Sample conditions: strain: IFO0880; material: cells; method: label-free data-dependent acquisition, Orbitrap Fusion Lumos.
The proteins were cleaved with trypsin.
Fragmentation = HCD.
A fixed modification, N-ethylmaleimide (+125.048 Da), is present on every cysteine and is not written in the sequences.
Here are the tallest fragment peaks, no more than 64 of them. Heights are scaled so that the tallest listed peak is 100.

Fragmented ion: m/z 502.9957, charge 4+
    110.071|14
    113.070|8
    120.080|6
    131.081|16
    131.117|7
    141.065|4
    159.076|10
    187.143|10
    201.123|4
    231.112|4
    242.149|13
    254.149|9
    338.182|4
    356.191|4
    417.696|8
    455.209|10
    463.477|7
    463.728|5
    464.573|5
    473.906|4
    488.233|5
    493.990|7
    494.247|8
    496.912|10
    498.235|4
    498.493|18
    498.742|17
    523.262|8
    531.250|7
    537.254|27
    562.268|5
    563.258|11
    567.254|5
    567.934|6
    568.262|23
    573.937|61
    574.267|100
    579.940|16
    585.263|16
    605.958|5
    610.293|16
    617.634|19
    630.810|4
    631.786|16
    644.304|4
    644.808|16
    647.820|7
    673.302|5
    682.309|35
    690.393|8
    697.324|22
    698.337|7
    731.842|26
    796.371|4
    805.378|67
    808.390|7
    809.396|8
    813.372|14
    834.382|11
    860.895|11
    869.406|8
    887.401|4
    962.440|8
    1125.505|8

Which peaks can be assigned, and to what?
y2 +YR (338.182); y4 +GQ (523.262); y5 +S (610.293); y6 +S (697.324); y7 +H (834.382); y7^2 (417.696); y8 +Q (962.440); y9 +Y (1125.505); y9^2 (563.258); y10^2 +H (631.786); y11^2 +T (682.309); y11^3 (455.209); y12^2 +V (731.842); y12^3 (488.233); y13^2 +F (805.378); y13^3 (537.254); y14^2 +Q (869.406); y14^3 (579.940); y15^3 +I (617.634); y15^4 (463.477); b2 +GT (159.076); y11-H2O^2 (673.302); y13-H2O^2 (796.371); y14-NH3^2 (860.895); b2-H2O (141.065); b3-H2O (254.149); b11-H2O^2 (647.820); a2 (131.081); precursor-H2O^4 (498.493); precursor-NH3^4 (498.742); int. VT (201.123); int. IQ (242.149); imm(H) (110.071); imm(F) (120.080); y15^4 isotope (463.728)

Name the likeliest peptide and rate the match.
{"GTIQFVTHYQHSSGQYR": "99%"}